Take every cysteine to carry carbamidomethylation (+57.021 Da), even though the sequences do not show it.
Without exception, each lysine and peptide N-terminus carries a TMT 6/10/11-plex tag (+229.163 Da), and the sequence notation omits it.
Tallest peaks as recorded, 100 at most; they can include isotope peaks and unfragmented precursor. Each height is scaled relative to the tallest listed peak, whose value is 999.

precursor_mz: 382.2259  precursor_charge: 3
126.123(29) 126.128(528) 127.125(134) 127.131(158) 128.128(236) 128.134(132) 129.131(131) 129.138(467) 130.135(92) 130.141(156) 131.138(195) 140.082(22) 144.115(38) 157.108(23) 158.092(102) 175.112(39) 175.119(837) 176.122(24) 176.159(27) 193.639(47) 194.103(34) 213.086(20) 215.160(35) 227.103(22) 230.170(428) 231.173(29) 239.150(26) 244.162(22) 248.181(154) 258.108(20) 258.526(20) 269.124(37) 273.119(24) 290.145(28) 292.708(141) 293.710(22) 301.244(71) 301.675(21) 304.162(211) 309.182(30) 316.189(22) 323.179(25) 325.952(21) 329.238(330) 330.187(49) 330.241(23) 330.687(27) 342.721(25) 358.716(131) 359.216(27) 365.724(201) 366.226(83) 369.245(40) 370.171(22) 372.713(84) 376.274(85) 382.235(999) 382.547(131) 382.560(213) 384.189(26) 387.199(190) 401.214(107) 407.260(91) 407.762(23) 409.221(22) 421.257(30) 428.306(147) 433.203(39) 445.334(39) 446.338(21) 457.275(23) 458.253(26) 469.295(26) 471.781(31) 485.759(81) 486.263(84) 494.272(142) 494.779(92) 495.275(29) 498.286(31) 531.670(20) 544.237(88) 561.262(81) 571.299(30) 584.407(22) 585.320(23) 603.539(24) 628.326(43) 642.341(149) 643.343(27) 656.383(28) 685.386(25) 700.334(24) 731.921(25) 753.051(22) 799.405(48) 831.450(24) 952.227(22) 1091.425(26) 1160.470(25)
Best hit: VVRQEER
Conf.: firm
Calculated mass: 1143.6563 Da | Matched intensity: 53% | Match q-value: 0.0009
Interpreted peaks: 175.119 -> y1, 304.162 -> y2, 433.203 -> y3, 561.262 -> y4, 329.238 -> b1, 428.306 -> b2, 584.407 -> b3, 292.708 -> b3(2+), 421.257 -> b5(2+), 157.108 -> y1-H2O, 158.092 -> y1-NH3, 544.237 -> y4-NH3, 700.334 -> y5-NH3, 799.405 -> y6-NH3, 301.244 -> a1, 230.170 -> whole tag, 126.123 -> tag reporter, 126.128 -> tag reporter, 127.125 -> tag reporter, 127.131 -> tag reporter, 128.128 -> tag reporter, 128.134 -> tag reporter, 129.131 -> tag reporter, 129.138 -> tag reporter, 130.135 -> tag reporter, 130.141 -> tag reporter, 131.138 -> tag reporter, 176.122 -> y1 M+1, 231.173 -> whole tag M+1, 330.241 -> b1 M+1

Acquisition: Taxon: Homo sapiens. The sample: material: lung tissue; clinical group: never-smoker lung adenocarcinoma without EGFR or ALK alteration; extract: tryptic peptides, high-pH reversed-phase fraction, global proteome; fraction: 6. Digest: trypsin. The spectra come from Q Exactive, and fragmentation was by HCD.